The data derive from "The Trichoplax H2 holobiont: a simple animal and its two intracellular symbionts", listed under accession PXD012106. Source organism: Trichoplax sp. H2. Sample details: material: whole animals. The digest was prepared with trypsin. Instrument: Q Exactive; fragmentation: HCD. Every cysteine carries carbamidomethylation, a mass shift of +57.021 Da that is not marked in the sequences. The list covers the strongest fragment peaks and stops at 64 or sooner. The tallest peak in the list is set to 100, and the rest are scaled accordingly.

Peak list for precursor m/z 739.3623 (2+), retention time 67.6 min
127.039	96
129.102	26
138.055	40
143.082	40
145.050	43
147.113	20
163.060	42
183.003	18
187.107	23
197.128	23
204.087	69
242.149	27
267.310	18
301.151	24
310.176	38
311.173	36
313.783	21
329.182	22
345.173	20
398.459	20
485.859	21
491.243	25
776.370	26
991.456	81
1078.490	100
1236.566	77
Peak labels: 147.113 [y1 +K], 491.243 [y4 +ENT], 776.370 [y7 +GLD], 991.456 [y10 +GGT], 1078.490 [y11 +S], 1236.566 [y13 +SA], 143.082 [b2 +AA], 242.149 [b3 +V], 329.182 [b4 +S], 129.102 [y1-H2O], 345.173 [y3-NH3], 311.173 [b4-H2O], 187.107 [VS internal]
Leading candidate: AAVSASGGTGLDENTK
Probability correct: 99%
PTMs: none | Chemical formula: C59H100N18O26 | Matched intensity: 53% | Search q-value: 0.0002 | Residues whose order the peaks leave open: G7-T9, G10-D12, E13-T15